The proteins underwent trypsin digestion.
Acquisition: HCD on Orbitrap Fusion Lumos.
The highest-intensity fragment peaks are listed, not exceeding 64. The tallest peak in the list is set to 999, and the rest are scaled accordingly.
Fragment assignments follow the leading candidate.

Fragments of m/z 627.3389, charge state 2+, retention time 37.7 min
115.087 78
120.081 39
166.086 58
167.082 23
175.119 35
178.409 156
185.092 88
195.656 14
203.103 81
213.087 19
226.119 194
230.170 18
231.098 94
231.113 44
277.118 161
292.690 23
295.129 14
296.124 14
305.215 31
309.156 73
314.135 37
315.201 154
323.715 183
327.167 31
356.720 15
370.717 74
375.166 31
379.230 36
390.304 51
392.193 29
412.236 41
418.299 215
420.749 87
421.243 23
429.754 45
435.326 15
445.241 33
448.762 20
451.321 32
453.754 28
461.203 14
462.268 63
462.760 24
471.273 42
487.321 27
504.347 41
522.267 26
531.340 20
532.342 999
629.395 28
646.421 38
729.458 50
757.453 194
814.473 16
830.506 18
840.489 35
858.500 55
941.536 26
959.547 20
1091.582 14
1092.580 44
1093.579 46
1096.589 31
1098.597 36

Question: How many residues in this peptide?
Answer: The peptide is 8 residues long.

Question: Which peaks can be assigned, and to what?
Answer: y1 +F at 166.086 | y2 +E at 295.129 | b1 +(tmtpro)-I at 418.299 | b2 +N at 532.342 | b3 +P at 629.395 | b4 +Q at 757.453 | b5 +T at 858.500 | b6 +T at 959.547 | y2-H2O at 277.118 | b5-H2O at 840.489 | b6-H2O at 941.536 | a1 at 390.304 | a2 at 504.347 | a4 at 729.458 | a5 at 830.506 | int(TT-H2O) at 185.092 | int(TT) at 203.103 | int(TE-H2O) at 213.087 | int(PQ) at 226.119 | int(TE) at 231.098 | int(PQT-H2O) at 309.156 | int(PQT) at 327.167 | imm F at 120.081 | whole tag at 305.215

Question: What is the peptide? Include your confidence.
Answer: (tmtpro)-INPQTTEF
Probability: 99%
Runners-up: nothing close

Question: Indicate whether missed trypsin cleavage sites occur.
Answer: No, none.